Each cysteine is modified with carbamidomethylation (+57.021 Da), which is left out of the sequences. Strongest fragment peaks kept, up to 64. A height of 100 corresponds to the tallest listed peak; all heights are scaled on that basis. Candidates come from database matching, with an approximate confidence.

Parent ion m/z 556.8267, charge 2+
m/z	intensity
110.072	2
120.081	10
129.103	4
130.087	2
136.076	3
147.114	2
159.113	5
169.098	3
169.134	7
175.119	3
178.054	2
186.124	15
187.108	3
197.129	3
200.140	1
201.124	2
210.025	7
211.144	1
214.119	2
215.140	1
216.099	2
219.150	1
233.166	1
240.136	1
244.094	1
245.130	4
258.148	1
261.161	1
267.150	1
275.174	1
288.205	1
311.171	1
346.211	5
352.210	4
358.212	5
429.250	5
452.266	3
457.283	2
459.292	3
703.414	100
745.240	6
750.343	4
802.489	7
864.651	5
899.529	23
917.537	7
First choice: NVPVPFLAQK - confident, 99%
PTMs: none
Formula: C53H85N13O13
Monoisotopic mass: 1111.6390 Da
Share of listed intensity explained: 77%
Bonds covered: 7 of 9
Order taken from the database: N1-V2, P5-F6
Marked peaks:
y_1 147.114
y_2 275.174
y_3 346.211
y_4 459.292
y_6 703.414
y_6++ 352.210
y_7 802.489
y_8 899.529
b_2 214.119
b_3 311.171
y_1-H2O 129.103
y_1-NH3 130.087
y_2-NH3 258.148
a_2 186.124
internal-VP-CO 169.134
internal-VP 197.129
internal-FL-CO 233.166
internal-PF 245.130
internal-FL 261.161
internal-PFL 358.212
internal-PFLA 429.250
internal-VPFL 457.283
imm(F) 120.081

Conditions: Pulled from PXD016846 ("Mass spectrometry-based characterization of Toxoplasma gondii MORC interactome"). The study covers Toxoplasma gondii RH and Toxoplasma gondii PRU. The sample: genotype: HA-Flag-tagged MORC, ku80 knockout; material: parasite cell extract, affinity purified eluate gel band; treatment: anti-FLAG pull-down of MORC. The protein sample was treated with trypsin for digestion.